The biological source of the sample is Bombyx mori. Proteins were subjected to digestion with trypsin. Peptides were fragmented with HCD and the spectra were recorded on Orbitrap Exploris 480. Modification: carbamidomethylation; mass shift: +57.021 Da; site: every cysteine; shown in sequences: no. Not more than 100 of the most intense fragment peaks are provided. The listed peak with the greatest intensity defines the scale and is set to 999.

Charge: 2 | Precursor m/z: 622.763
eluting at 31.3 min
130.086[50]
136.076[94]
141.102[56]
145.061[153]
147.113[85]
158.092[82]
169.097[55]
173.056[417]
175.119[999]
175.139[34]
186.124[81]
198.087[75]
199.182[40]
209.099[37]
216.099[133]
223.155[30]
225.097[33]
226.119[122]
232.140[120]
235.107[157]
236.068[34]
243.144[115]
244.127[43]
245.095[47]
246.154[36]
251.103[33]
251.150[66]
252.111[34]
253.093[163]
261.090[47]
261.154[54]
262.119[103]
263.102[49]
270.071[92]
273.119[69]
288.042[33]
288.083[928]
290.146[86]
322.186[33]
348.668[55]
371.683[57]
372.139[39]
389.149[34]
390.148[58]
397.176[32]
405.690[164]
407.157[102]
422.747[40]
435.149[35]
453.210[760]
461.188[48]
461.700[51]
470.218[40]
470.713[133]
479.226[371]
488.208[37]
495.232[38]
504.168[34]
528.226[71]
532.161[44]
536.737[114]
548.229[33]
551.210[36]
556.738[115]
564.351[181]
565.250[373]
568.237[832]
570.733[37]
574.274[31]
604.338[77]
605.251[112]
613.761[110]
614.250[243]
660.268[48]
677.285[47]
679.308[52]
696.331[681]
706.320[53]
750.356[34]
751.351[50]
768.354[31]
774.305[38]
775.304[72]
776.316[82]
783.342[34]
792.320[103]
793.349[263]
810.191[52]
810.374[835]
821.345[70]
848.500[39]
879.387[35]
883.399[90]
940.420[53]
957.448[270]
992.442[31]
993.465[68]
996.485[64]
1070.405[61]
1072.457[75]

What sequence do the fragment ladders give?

Precursor m/z = 622.763, charge = 2+, neutral mass = 1243.511 Da.

y ladder, starting at 19.018 for water plus a proton, read from the C-terminus:
y1 175.119: +156.101 = R
y2 290.146: +115.027 = D
y3 453.210: +163.064 = Y
y4 568.237: +115.027 = D
y5 696.331: +128.094 = K
y6 810.374: +114.043 = N
y7 957.448: +147.074 = F
y8 1072.457: +115.009 = D
Beyond the last y ion, up to the whole peptide (MH+): 172.06 = a gap (could be D + G, in either order)

b ladder (N-terminus first), start = proton (1.007):
b2 173.056: +172.049 = a gap (could be D + G, in either order)
b3 288.083: +115.027 = D
b4 435.149: +147.066 = F
b6 677.285: +242.136 = a gap (could be E + L/I, or K + N, in either order)
b7 792.320: +115.035 = D
b9 1070.405: +278.085 = a gap (could be D + Y, or M + M(+15.99), in either order)
Last b ion to whole peptide (MH+, less water): 156.10 = R

That gives [172.049]DFNKDYDR; these steps do not settle the rest.

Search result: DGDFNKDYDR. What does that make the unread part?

172.049: DG, 172.048 by calculation
Whole peptide: calculated 1243.511 Da, measured 1243.511.

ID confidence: 0.99
What each peak is: 136.076 is Imm-Y, 145.061 is a2+, 158.092 is y1-NH3+, 173.056 is b2+, 175.119 is y1+, 235.107 is internal DF-CO, 243.144 is internal NK, 244.127 is internal KD, 262.119 is internal FN, 263.102 is internal DF, 270.071 is b3-H2O+, 273.119 is y2-NH3+, 288.083 is b3+, 290.146 is y2+, 348.668 is y5++, 397.176 is y6-NH3++, 405.690 is y6++, 407.157 is a4+, 435.149 is b4+, 453.210 is y3+, 470.218 is y7-H2O++, 470.713 is y7-NH3++, 479.226 is y7++, 528.226 is y8-NH3++, 532.161 is b5-NH3+, 536.737 is y8++, 551.210 is y4-NH3+, 556.738 is y9-NH3++, 565.250 is y9++, 568.237 is y4+, 613.761 is precursor-H2O++, 614.250 is precursor-NH3++, 660.268 is b6-NH3+, 677.285 is b6+, 679.308 is y5-NH3+, 696.331 is y5+, 774.305 is b7-H2O+, 792.320 is b7+, 793.349 is y6-NH3+, 810.374 is y6+, 940.420 is y7-NH3+, 957.448 is y7+, 1070.405 is b9+, 1072.457 is y8+